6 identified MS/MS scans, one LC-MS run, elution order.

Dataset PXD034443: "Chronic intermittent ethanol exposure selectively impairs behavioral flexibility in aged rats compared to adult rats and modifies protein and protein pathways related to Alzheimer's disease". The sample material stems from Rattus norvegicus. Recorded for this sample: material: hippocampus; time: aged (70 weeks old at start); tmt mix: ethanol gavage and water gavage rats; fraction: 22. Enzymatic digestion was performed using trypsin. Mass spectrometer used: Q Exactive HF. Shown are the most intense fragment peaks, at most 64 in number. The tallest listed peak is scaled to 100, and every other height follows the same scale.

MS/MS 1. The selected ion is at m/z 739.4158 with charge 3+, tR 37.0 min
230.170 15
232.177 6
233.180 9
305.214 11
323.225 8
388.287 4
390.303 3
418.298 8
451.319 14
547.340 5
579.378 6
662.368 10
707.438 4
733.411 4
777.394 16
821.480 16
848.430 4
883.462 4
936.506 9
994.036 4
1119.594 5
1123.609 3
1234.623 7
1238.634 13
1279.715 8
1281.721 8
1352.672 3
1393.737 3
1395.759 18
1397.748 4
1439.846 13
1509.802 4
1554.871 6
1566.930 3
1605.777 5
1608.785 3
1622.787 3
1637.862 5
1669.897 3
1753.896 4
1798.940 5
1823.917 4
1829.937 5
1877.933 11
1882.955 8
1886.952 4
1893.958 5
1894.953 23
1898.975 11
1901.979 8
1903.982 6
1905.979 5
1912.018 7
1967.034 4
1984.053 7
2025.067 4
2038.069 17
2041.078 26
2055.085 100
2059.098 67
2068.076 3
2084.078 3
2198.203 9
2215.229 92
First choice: [TMTpro]-LEDDAK[TMTpro]DNQQK[TMTpro]
Confidence: 0.99
Close rivals: none
PTMs: a TMTpro tag on the N-terminus, a TMTpro tag on K6 and a TMTpro tag on K11 | Calculated mass: 2215.2266 Da | Stretches of unproven order: none
Peak labels: intact tag = 305.214, a1 = 390.303, b1 = 418.298, y1 = 451.319, b2 = 547.340, y2 = 579.378, b3 = 662.368, y3 = 707.438, p-18^3+ = 733.411, b4 = 777.394, y4 = 821.480, b5 = 848.430, b10^2+ = 883.462, y5 = 936.506, b7 = 1395.759, y7 = 1439.846, b8 = 1509.802, y8 = 1554.871, b9 = 1637.862, y9 = 1669.897, y10 = 1798.940

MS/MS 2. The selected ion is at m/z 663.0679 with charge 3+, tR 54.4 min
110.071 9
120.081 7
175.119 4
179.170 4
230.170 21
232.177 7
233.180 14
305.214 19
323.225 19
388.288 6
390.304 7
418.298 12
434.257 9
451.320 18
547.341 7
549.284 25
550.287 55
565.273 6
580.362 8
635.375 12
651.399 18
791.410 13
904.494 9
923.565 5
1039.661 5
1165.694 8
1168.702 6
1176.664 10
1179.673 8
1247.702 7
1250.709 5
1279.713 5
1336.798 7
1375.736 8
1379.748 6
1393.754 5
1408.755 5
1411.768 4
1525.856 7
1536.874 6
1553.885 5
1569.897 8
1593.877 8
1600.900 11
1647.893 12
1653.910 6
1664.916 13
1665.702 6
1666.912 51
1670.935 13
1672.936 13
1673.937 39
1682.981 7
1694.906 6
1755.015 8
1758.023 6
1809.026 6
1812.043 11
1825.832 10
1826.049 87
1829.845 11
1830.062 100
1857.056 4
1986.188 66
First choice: [TMTpro]-IEDELK[TMTpro]AEK[TMTpro]
Confidence: 0.90
Close rivals: none
PTMs: a TMTpro tag on the N-terminus, a TMTpro tag on K6 and a TMTpro tag on K9 | Calculated mass: 1986.1819 Da | Stretches of unproven order: D3-E4
Peak labels: intact tag = 305.214, a1 = 390.304, b1 = 418.298, y1 = 451.320, b2 = 547.341, y2 = 580.362, y3 = 651.399, b4 = 791.410, b5 = 904.494, b6 = 1336.798, b8 = 1536.874, y8 = 1569.897

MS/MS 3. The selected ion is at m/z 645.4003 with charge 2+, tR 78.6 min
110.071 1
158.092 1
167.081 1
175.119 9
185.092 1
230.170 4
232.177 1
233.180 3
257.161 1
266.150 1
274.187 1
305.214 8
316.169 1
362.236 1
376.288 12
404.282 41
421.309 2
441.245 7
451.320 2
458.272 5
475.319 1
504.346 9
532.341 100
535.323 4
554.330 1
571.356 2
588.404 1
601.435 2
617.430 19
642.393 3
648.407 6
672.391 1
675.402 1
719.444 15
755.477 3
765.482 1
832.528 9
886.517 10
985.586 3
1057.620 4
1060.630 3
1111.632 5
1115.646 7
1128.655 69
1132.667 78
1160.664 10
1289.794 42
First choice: [TMTpro]-VMLALPSVR
Confidence: 0.99
Close rivals: none
PTMs: a TMTpro tag on the N-terminus | Calculated mass: 1288.7862 Da | Stretches of unproven order: P6-S7
Peak labels: y1-17 = 158.092, y1 = 175.119, y2-17 = 257.161, y2 = 274.187, intact tag = 305.214, int. MLA = 316.169, a1 = 376.288, b1 = 404.282, y4-17 = 441.245, y4 = 458.272, b2 = 535.323, y5-17 = 554.330, y5 = 571.356, y6 = 642.393, b3 = 648.407, b4 = 719.444, y7 = 755.477, b5 = 832.528, y8 = 886.517, p = 1289.794

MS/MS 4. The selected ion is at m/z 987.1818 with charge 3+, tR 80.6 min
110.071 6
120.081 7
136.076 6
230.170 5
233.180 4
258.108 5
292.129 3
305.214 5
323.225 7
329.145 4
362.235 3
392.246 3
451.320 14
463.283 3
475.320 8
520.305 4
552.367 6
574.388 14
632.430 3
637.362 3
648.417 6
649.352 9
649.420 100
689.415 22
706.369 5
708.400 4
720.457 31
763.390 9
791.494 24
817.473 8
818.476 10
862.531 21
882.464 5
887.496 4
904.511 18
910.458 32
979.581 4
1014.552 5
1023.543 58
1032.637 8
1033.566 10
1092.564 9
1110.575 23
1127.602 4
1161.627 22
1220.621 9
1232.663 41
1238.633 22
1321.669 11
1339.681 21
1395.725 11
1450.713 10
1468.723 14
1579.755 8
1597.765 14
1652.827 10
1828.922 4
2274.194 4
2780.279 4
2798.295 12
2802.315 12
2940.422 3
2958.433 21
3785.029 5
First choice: [TMTpro]-SQEGGFLSQTEEC[Carbamidomethyl]GLGLAAAPTK[TMTpro]
Confidence: 0.99
Close rivals: none
PTMs: a TMTpro tag on the N-terminus, carbamidomethylation on C13 and a TMTpro tag on K23 | Calculated mass: 2958.5254 Da | Stretches of unproven order: C13-L15, G16-L17
Peak labels: imm(F) = 120.081, int. QE = 258.108, intact tag = 305.214, b1 = 392.246, y1 = 451.320, b2 = 520.305, y2 = 552.367, b3 = 649.352, y3 = 649.420, b4 = 706.369, y4 = 720.457, b5 = 763.390, y5 = 791.494, y6 = 862.531, a6 = 882.464, b6 = 910.458, b7 = 1023.543, y8 = 1032.637, b8-18 = 1092.564, b8 = 1110.575, y21^2+ = 1220.621, b9 = 1238.633, b10-18 = 1321.669, b10 = 1339.681, b11-18 = 1450.713, b11 = 1468.723, b12-18 = 1579.755, b12 = 1597.765

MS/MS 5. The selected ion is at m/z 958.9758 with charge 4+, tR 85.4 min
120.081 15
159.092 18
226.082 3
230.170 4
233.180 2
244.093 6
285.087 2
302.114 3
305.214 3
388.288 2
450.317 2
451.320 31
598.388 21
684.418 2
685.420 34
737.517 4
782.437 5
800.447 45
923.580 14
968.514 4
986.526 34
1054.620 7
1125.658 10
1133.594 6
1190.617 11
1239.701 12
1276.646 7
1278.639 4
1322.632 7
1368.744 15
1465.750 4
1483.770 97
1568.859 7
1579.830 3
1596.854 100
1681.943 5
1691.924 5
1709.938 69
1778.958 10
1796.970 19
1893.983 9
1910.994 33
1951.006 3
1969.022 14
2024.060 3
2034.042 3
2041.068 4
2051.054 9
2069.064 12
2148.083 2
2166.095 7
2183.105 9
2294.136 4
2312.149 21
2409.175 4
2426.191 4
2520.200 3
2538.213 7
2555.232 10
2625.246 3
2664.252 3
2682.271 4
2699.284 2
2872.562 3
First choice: [TMTpro]-K[TMTpro]ADMANEDLLSDGTNENESGFWDSFK[TMTpro]
Confidence: 0.99
Close rivals: none
PTMs: a TMTpro tag on the N-terminus, a TMTpro tag on K1 and a TMTpro tag on K26 | Calculated mass: 3831.8719 Da | Stretches of unproven order: A2-D3, D12-G13, T14-S19
Peak labels: imm(F) = 120.081, imm(W) = 159.092, int. NE-18 = 226.082, int. NE = 244.093, int. WD = 302.114, intact tag = 305.214, y1 = 451.320, y2 = 598.388, y3 = 685.420, b1 = 737.517, y4-18 = 782.437, y4 = 800.447, b3 = 923.580, y5-18 = 968.514, y5 = 986.526, b4 = 1054.620, b5 = 1125.658, y6 = 1133.594, y7 = 1190.617, b6 = 1239.701, b7 = 1368.744, b8-18 = 1465.750, b8 = 1483.770, a9 = 1568.859, b9-17 = 1579.830, b9 = 1596.854, a10 = 1681.943, b10-18 = 1691.924, b10 = 1709.938, b11-18 = 1778.958, b11 = 1796.970, b12-18 = 1893.983, b13-18 = 1951.006, b13 = 1969.022, b15-18 = 2166.095, b17-18 = 2409.175, b18-18 = 2538.213, b19-18 = 2625.246, b20-18 = 2682.271

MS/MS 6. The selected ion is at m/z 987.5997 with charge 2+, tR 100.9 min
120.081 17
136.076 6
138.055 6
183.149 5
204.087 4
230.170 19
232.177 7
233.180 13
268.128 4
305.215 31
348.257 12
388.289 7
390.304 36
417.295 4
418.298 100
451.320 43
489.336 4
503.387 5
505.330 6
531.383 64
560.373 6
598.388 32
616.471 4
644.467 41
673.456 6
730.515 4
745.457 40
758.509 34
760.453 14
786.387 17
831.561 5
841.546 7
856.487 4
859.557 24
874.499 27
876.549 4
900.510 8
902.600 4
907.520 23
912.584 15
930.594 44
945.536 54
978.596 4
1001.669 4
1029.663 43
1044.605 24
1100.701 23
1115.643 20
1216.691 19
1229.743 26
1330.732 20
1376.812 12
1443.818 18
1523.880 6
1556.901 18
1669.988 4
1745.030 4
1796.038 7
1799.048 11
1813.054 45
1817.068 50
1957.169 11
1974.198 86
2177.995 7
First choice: [TMTpro]-IILNTAVAEFFK[TMTpro]
Confidence: 0.99
Close rivals: none
PTMs: a TMTpro tag on the N-terminus and a TMTpro tag on K12 | Calculated mass: 1973.1847 Da | Stretches of unproven order: none
Peak labels: imm(F) = 120.081, intact tag = 305.215, a1 = 390.304, b1 = 418.298, y1 = 451.320, a2 = 503.387, b2 = 531.383, y2 = 598.388, a3 = 616.471, b3 = 644.467, a4 = 730.515, y3 = 745.457, b4 = 758.509, a5 = 831.561, b5-18 = 841.546, y4-18 = 856.487, b5 = 859.557, y4 = 874.499, a6 = 902.600, b6-18 = 912.584, b6 = 930.594, y5 = 945.536, p-18^2+ = 978.596, a7 = 1001.669, b7 = 1029.663, y6 = 1044.605, b8 = 1100.701, y7 = 1115.643, y8 = 1216.691, b9 = 1229.743, y9 = 1330.732, b10 = 1376.812, y10 = 1443.818, b11 = 1523.880, y11 = 1556.901, p = 1974.198